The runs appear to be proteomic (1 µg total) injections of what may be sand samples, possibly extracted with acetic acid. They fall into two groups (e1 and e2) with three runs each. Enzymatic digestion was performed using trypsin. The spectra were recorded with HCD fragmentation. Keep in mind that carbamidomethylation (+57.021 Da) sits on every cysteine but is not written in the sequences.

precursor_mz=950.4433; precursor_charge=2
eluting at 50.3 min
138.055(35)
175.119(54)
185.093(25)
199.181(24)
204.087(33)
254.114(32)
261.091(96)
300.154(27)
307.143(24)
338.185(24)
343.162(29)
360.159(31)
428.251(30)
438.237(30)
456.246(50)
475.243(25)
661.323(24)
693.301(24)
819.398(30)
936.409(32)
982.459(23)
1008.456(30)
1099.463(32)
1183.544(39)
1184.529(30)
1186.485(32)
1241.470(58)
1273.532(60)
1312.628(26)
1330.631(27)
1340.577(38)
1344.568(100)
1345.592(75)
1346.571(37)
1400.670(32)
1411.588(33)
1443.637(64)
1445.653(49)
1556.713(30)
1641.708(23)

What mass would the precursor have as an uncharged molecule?
1898.872 Da = 2 × (m/z − 1.00728).

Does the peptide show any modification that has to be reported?
Nope.

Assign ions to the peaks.
  175.119 y1
  338.185 y2
  475.243 y3
  661.323 y4
  819.398 y6
  982.459 y7
  1183.544 y9
  456.246 b4
  438.237 b4-H2O
  199.181 a2
  428.251 a4

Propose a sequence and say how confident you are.
- LINDNFSNYSAWHYR (99%)
Probable second peptide in the scan: SPSALVASSYGWSGNMER [z=2] - b2 185.093, b4 343.162, y6 693.301, y8 936.409, y9 1099.463, y11 1273.532, y12 1344.568, y13 1443.637